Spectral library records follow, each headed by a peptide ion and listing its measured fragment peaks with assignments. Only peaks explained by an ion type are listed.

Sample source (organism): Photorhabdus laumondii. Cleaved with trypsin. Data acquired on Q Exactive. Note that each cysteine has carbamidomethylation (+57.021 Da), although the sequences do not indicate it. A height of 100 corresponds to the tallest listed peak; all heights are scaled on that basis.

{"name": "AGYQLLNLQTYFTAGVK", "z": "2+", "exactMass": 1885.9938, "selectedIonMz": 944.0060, "data": [[136.076,95,"immonium Y"],[147.113,14,"y1"],[214.155,10,"internal-QL-CO"],[221.092,10,"internal-GY"],[242.150,18,"internal-QL"],[292.129,78,"b3"],[303.203,22,"y3"],[349.151,28,"internal-GYQ"],[374.240,24,"y4"],[392.189,12,"a4"],[405.214,13,"internal-YQL"],[420.188,49,"b4"],[462.235,11,"internal-GYQL"],[475.289,36,"y5"],[505.275,28,"a5"],[516.247,14,"b5-NH3"],[533.273,47,"b5"],[622.358,33,"y6"],[646.357,19,"b6"],[743.375,15,"b7-NH3"],[785.420,27,"y7"],[873.486,12,"b8"],[886.468,44,"y8"],[997.503,18,"y9-NH3"],[1014.526,65,"y9"],[1127.611,49,"y10"],[1224.630,11,"y11-NH3"],[1241.655,100,"y11"],[1354.740,71,"y12"],[1467.826,34,"y13"]]}
ID confidence: 99%

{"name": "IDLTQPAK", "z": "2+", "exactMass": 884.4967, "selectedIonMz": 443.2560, "data": [[70.066,3,"immonium P"],[84.045,2,"immonium Q-NH3"],[84.082,3,"immonium K-NH3"],[86.097,100,"immonium L/I"],[101.072,3,"immonium Q"],[129.103,6,"y1-H2O"],[130.087,2,"y1-NH3"],[147.113,5,"y1"],[201.124,13,"a2"],[218.150,2,"y2"],[229.119,15,"b2"],[230.114,2,"internal-TQ"],[297.192,2,"y3-H2O"],[315.203,30,"y3"],[330.165,1,"internal-DLT"],[425.250,3,"y4-H2O"],[426.235,4,"y4-NH3"],[544.310,7,"y5"],[657.394,13,"y6"],[754.406,1,"y7-H2O"],[772.420,18,"y7"]]}
ID confidence: 99%

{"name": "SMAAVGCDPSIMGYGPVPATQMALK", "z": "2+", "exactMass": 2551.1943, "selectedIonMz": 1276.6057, "data": [[219.080,11,"b2"],[290.117,32,"b3"],[331.234,9,"y3"],[343.143,8,"b4-H2O"],[361.154,52,"b4"],[432.156,17,"internal-VGCD"],[432.228,9,"a5"],[442.211,9,"b5-H2O"],[460.223,20,"b5"],[462.277,10,"y4"],[691.381,13,"y6"],[792.298,12,"b8"],[859.474,100,"y8"],[1055.595,16,"y10"],[1056.598,16,"y10 iso1"],[1112.616,52,"y11"],[1332.701,36,"y13"],[1333.704,48,"y13 iso1"],[1760.910,29,"y17"],[1875.935,10,"y18"]]}
ID confidence: 99%